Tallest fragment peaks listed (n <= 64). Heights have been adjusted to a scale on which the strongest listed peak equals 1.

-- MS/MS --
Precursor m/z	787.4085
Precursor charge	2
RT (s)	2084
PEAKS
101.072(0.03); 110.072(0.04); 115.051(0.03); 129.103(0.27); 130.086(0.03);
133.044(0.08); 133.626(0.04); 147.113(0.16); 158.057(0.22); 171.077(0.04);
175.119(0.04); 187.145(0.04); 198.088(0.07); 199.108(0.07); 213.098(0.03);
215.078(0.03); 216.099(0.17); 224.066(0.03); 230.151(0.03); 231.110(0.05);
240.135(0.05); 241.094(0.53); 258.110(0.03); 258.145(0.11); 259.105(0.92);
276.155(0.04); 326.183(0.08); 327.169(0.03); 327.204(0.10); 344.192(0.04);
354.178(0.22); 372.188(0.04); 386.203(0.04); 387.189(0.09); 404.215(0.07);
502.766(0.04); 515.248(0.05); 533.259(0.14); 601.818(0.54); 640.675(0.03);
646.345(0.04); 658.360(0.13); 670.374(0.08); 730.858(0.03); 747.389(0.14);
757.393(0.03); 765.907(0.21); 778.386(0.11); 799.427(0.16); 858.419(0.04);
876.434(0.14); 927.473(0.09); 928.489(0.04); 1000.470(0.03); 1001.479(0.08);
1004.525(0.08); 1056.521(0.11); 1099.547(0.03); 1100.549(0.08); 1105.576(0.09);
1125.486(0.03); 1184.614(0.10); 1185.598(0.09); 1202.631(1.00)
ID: (carb)-NTLPTKETIEQEK
Reliability: 0.90
Mods: carbamylation on the N-terminus; Chemical formula: C66H112N18O26; Precursor mass error: +1.9 ppm; Cleavages seen: 12 of 12; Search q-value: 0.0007; Taxon: Homo sapiens
Labelled peaks: 101.072 (immonium Q) | 129.103 (y1-H2O) | 130.086 (y1-NH3) | 147.113 (y1) | 158.057 (b1) | 199.108 (PT internal) | 230.151 (TK internal) | 231.110 (a2) | 241.094 (b2-H2O) | 258.110 (EQ internal) | 258.145 (y2-H2O) | 259.105 (b2) | 276.155 (y2) | 327.204 (PTK internal) | 344.192 (a3) | 354.178 (b3-H2O) | 372.188 (b3) | 386.203 (y3-H2O) | 387.189 (y3-NH3) | 404.215 (y3) | 502.766 (y8²⁺) | 515.248 (y4-H2O) | 533.259 (y4) | 601.818 (y10²⁺) | 646.345 (y5) | 658.360 (y11²⁺) | 747.389 (y6) | 858.419 (y7-H2O) | 876.434 (y7) | 1004.525 (y8) | 1105.576 (y9) | 1184.614 (y10-H2O) | 1185.598 (y10-NH3) | 1202.631 (y10)

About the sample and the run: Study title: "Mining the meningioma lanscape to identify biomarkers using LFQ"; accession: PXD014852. Organism: Homo sapiens. Conditions of this sample: material: brain tumor tissue; clinical group: meningioma. The digest was prepared with trypsin. Acquisition details: instrument Q Exactive, fragmentation HCD.